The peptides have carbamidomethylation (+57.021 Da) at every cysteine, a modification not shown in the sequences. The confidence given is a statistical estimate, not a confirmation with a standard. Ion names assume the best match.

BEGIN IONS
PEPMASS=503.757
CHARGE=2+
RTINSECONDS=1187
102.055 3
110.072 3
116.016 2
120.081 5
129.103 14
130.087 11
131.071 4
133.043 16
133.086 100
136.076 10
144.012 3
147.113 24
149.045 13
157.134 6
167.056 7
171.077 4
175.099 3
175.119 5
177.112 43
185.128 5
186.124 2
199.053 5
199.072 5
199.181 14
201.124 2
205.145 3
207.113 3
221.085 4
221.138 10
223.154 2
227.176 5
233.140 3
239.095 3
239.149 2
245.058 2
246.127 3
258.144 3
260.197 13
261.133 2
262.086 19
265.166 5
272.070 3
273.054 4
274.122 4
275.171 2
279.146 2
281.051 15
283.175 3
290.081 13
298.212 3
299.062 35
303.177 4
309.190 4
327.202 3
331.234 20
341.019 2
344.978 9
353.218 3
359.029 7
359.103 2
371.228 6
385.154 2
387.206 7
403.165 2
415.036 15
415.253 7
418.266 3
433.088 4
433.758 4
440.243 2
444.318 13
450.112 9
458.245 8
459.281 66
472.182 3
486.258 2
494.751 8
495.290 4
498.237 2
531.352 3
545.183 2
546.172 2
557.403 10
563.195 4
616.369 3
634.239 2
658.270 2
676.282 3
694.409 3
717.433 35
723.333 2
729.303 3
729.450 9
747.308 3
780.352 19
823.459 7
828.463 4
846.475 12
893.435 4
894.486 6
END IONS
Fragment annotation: y1 +K 147.113, y2 +L 260.197, y3 +A 331.234, y4 +L 444.318, y5 +L 557.403, y6 +C 717.433, y7 +E 846.475, b2 +CE 290.081, b3 +C 450.112, b4 +L 563.195, b5 +L 676.282, y1-H2O 129.103, y1-NH3 130.087, y7-H2O 828.463, b2-H2O 272.070, b4-H2O 545.183, b5-H2O 658.270, b6-H2O 729.303, a1 133.043, a2 262.086, parent-H2O^2 494.751, internal LLA 298.212, internal ECL-H2O 385.154, internal CLL 387.206, internal ECL 403.165, internal CLLA 458.245, imm(E) 102.055
Top candidate: CECLLALK
Estimated probability: 99%
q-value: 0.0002 | Source protein: Delta 1-pyrroline-5-carboxylate dehydrogenase domain protein (VC_A1072, Q9KKN0) | Organism: Vibrio cholerae | Precursor neutral mass: 1005.499 Da | Residues whose order the peaks leave open: none
Likely interfering peptide: LAEYISLAK [z=2] - b2 185.128, y4 418.266, y5 531.352, y6 694.409, y7 823.459

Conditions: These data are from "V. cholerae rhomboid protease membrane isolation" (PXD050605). The origin of the sample is Vibrio cholerae O1 biovar El Tor str. N16961. The enzyme used for digestion was trypsin. The mass spectrometer used for acquisition was Orbitrap Fusion Lumos.